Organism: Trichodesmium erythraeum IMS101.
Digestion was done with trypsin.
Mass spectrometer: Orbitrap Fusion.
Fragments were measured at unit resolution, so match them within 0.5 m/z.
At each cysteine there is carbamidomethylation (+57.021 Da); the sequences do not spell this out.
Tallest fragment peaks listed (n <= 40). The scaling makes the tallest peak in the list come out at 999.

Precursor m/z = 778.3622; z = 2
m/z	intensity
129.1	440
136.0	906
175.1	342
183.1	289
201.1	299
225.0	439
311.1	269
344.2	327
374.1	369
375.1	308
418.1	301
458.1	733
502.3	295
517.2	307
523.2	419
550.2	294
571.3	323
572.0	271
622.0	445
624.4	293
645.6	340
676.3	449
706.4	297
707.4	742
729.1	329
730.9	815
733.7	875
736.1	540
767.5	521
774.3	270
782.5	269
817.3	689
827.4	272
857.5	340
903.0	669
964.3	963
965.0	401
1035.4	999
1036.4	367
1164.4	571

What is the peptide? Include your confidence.
EVYEAFGNEVGWR
Posterior probability: 99%

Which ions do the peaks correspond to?
136.0 imm Y, 175.1 y1, 201.1 a2, 374.1 b3-H2O, 418.1 y3, 517.2 y4, 817.3 y7, 964.3 y8, 1035.4 y9, 1036.4 y9 13C, 1164.4 y10